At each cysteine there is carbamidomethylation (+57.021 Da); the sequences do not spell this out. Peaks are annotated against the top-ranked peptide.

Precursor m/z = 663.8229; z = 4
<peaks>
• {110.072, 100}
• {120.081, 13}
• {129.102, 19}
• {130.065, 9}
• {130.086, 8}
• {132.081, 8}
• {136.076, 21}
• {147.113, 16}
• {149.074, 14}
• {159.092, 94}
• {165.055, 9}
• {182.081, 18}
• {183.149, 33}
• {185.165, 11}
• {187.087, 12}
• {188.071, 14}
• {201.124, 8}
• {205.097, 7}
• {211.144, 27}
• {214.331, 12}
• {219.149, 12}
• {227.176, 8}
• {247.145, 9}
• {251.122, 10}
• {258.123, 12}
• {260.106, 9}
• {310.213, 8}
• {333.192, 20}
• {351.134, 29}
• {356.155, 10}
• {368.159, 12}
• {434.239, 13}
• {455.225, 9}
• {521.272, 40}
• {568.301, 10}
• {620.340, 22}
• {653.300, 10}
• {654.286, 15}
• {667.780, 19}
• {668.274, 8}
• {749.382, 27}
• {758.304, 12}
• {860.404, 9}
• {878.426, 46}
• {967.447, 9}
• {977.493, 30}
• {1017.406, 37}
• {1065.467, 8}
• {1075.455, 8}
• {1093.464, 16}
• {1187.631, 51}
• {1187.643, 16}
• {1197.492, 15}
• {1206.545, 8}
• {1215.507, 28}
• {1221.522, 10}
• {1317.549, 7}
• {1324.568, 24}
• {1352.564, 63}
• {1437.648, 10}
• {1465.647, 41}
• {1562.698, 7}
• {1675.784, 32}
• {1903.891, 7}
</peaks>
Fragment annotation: Imm-H 110.072, y1-H2O 129.102, y1-NH3 130.086, y1 147.113, Imm-W 159.092, internal IP-CO 183.149, internal IP 211.144, b2 260.106, internal PLV 310.213, y2 333.192, y3 434.239, y4 521.272, internal PLVEE 568.301, y5 620.340, b11-H2O++ 667.780, b11-NH3++ 668.274, y6 749.382, y7 878.426, y8 977.493, b8 1017.406, y10 1187.631, b10-H2O 1197.492, b10 1215.507, a11 1324.568, b11 1352.564, a12 1437.648, b12 1465.647, b13 1562.698, b14 1675.784, b16 1903.891
Best hit: MQNERENDPTHIPLVEEVSTWK
ID confidence: 99%
Runners-up: none
PTMs: none
Chemical formula: C114H178N32O39S
Calculated monoisotopic mass: 2651.2650 Da
Mass error: -0.9 ppm
Matched intensity: 69%
Order not fixed by the main ion series: M1-Q2, N3-D8, P9-T10

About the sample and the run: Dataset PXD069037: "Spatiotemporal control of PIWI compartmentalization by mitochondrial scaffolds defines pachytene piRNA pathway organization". Species: Mus musculus. Testis lysates immunoprecipitated with anti-ASZ1 or rabbit IgG on Protein A agarose; SDS elution, SP3 trypsin digestion; C18 PepMap 35-min gradient; Q Exactive HF-X, top-10 HCD DDA. Conditions of this sample: material: testis; genotype: wild type; time: adult; extract: immunoprecipitate. Enzymatic digestion was performed using trypsin. Fragment peaks have been charge-reduced to 1+ wherever their charge could be determined.